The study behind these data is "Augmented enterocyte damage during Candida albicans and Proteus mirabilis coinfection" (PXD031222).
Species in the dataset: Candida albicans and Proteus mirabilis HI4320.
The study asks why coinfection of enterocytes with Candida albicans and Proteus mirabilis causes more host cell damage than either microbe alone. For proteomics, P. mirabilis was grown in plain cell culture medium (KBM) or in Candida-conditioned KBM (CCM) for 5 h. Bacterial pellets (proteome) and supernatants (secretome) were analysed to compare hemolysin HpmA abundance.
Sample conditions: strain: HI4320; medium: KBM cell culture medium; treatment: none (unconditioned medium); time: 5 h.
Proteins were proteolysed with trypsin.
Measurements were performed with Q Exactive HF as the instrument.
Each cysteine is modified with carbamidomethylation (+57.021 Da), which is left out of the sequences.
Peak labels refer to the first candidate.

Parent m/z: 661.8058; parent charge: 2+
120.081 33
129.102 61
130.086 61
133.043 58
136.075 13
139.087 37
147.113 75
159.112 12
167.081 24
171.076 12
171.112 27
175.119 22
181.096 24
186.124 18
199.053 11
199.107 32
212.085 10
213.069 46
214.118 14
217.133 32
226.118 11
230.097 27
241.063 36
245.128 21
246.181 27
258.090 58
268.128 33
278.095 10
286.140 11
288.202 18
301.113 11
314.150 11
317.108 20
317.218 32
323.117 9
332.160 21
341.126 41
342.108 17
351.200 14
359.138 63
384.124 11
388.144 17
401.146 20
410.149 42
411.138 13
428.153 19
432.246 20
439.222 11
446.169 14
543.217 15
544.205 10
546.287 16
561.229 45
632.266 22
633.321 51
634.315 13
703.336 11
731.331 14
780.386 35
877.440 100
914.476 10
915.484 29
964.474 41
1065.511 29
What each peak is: y1 at 147.11; y2 at 246.18; y3 at 317.22; y4 at 432.25; y5 at 546.29; y6 at 633.32; y7 at 780.39; y8 at 877.44; y8^2 at 439.22; y9 at 964.47; y10 at 1065.51; b2 at 258.09; b3 at 359.14; b4 at 446.17; b5 at 543.22; y1-18 at 129.10; y1-17 at 130.09; b3-18 at 341.13; a1 at 133.04; a2 at 230.10; internal AV at 171.11; internal PT-18 at 181.10; internal PT at 199.11; internal PF-28 at 217.13; internal PF at 245.13; internal PTS-18 at 268.13; internal PTS at 286.14; internal NDA at 301.11; internal SPF-18 at 314.15; internal SND at 317.11; internal SPF at 332.16; internal SNDA at 388.14; internal PFSND at 561.23; internal PFSNDA at 632.27; immonium F at 120.08
Putative peptide: CPTSPFSNDAVK (firm, 99%)
Molecular formula: C56H87N15O20S; Mass error: -0.2 ppm; Explained intensity: 69%; Bonds covered: 10 of 11; Protein match: Plasmid stability/partitioning protein (PMIP34, B1VJ75); Location: 145-156; Organism: Proteus mirabilis